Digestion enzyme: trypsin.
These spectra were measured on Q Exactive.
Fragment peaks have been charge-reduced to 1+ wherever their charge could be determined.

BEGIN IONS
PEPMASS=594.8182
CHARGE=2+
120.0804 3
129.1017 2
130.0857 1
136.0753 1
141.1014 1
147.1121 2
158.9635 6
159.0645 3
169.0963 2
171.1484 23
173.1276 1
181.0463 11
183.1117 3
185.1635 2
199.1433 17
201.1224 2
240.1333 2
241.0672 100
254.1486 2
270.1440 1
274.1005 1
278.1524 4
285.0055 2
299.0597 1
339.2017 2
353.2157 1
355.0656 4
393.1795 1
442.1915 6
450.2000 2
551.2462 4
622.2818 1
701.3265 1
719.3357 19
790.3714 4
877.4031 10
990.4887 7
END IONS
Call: VVISAPATGDMK
Match probability: 99%
Alternatives: none close
Modified residues: none | Monoisotopic mass: 1187.6220 Da | Bond coverage: 10 of 11 | Residues whose order the peaks leave open: none
Annotated peaks: 147.1121 y1; 278.1524 y2; 393.1795 y3; 450.2000 y4; 551.2462 y5; 622.2818 y6; 719.3357 y7; 790.3714 y8; 877.4031 y9; 990.4887 y10; 199.1433 b2; 129.1017 y1-H2O; 130.0857 y1-NH3; 701.3265 y7-H2O; 171.1484 a2; 240.1333 internal APA; 270.1440 internal PAT; 274.1005 internal TGD; 442.1915 internal PATGD